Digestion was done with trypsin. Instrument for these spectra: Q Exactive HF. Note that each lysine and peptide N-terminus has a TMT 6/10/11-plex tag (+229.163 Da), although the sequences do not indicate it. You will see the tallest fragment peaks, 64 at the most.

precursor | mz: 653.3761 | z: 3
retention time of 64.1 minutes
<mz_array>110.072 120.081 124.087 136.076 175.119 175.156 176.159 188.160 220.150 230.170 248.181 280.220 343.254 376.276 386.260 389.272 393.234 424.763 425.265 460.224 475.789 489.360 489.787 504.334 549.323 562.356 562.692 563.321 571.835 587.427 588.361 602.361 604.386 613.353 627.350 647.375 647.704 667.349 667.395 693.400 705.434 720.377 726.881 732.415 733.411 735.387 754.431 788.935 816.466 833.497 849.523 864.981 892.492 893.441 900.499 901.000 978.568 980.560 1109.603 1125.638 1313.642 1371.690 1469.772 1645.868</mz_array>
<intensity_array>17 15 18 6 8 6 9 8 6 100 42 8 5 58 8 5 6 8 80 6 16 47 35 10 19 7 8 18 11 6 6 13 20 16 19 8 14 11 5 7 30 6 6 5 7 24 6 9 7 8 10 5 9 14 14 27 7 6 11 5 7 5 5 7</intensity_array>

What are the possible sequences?
KFDEFQTDLK
Chance of being right: 99%

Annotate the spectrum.
376.276 y1 | 489.360 y2 | 604.386 y3 | 705.434 y4 | 833.497 y5 | 980.560 y6 | 1109.603 y7 | 1371.690 y9 | 587.427 b1 | 849.523 b3 | 425.265 b3++ | 978.568 b4 | 489.787 b4++ | 1125.638 b5 | 563.321 b5++ | 627.350 b6++ | 1469.772 b8 | 735.387 b8++ | 816.466 y5-NH3 | 647.375 parent-H2O+++ | 647.704 parent-NH3+++ | 120.081 imm. F | 230.170 intact tag